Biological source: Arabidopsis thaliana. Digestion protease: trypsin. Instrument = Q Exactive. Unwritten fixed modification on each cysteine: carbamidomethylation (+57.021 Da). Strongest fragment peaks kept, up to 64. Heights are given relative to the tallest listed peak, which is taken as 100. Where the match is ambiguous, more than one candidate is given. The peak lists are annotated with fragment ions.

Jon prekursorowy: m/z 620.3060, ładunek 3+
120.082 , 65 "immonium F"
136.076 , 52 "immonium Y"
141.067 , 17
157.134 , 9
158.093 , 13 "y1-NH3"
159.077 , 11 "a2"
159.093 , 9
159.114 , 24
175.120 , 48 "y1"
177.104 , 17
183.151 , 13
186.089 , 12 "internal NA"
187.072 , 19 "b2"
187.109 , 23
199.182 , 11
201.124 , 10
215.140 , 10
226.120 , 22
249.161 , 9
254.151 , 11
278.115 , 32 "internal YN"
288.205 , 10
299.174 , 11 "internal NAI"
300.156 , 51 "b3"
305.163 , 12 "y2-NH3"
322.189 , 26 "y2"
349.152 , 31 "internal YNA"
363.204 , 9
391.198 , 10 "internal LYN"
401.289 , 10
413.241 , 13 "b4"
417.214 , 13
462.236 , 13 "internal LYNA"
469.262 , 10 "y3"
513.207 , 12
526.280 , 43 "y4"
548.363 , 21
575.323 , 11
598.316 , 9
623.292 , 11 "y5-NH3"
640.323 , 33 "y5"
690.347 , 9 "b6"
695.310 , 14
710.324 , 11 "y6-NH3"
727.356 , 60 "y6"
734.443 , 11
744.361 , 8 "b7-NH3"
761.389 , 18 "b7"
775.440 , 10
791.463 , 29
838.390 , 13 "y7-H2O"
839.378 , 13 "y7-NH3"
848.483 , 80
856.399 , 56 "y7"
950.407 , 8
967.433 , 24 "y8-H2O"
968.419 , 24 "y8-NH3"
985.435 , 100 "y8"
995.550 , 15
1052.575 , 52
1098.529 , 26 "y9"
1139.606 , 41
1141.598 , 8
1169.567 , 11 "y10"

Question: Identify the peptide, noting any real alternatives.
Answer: {"ADLLYNAIEESNGFFR": 0.99}

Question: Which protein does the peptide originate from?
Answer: Phosphoserine aminotransferase 1, chloroplastic (PSAT1, Q96255), residues 340 to 355; the same sequence is also encoded elsewhere (other genes: 2).